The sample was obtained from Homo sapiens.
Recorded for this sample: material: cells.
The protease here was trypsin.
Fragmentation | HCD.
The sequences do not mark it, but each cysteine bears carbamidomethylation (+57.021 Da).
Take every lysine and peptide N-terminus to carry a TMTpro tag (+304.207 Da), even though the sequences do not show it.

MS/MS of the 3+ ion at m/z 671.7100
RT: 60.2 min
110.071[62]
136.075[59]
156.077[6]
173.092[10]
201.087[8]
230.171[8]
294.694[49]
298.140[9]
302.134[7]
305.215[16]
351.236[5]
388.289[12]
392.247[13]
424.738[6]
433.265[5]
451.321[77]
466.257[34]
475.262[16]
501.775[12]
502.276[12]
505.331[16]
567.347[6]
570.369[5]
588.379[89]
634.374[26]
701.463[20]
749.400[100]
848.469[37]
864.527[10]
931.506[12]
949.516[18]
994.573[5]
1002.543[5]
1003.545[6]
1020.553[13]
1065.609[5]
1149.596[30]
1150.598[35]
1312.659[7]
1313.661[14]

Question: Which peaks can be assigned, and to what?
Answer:
  451.321 y1+ +K
  588.379 y2+ +H
  294.694 y2++
  701.463 y3+ +I
  351.236 y3++
  864.527 y4+ +Y
  392.247 b1+ +S
  505.331 b2+ +L
  634.374 b3+ +E
  749.400 b4+ +D
  848.469 b5+ +V
  949.516 b6+ +T
  1020.553 b7+ +A
  1149.596 b8+ +E
  1312.659 b9+ +Y
  570.369 y2-H2O+
  931.506 b6-H2O+
  1002.543 b7-H2O+
  173.092 int TA
  201.087 int AE
  302.134 int TAE
  110.071 imm H
  136.075 imm Y
  305.215 cleaved tag
  1003.545 b7-H2O+ iso1
  1150.598 b8+ iso1

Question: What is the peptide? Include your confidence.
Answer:
1. SLEDVTAEYIHK - 99%

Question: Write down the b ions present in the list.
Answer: b1, b2, b3, b4, b5, b6, b7, b8 and b9.

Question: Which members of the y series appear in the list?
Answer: y1, y2, y3 and y4.